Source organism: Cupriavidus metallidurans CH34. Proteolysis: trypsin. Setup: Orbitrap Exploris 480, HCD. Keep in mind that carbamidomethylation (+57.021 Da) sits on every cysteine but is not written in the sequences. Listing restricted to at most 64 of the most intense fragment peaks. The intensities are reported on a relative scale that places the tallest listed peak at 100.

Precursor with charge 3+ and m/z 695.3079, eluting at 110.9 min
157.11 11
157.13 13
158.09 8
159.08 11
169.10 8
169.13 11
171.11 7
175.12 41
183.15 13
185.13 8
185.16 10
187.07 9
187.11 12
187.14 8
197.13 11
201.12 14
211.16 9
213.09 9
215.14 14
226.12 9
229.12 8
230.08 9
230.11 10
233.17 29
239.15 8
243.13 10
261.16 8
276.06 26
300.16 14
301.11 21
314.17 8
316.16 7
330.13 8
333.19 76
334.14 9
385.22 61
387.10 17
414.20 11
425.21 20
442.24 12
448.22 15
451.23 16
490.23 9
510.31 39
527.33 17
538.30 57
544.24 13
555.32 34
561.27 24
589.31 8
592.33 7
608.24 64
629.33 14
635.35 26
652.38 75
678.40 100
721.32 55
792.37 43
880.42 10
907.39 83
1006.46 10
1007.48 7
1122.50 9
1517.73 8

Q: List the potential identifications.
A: FLNDAIECDVDALCDGTR
Probability: 99%

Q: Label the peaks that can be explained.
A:
m/z 157.11: y1-H2O
m/z 158.09: y1-NH3
m/z 175.12: y1
m/z 233.17: a2
m/z 261.16: b2
m/z 300.16: int(DAI)
m/z 301.11: int(NDA)
m/z 314.17: int(AIE)
m/z 316.16: y3-NH3
m/z 330.13: int(DVD)
m/z 333.19: y3
m/z 414.20: int(LNDA)
m/z 448.22: y4
m/z 490.23: b4
m/z 544.24: b5-NH3
m/z 561.27: b5
m/z 608.24: y5
m/z 721.32: y6
m/z 792.37: y7
m/z 907.39: y8
m/z 1006.46: y9

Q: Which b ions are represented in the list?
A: b2, b4 and b5.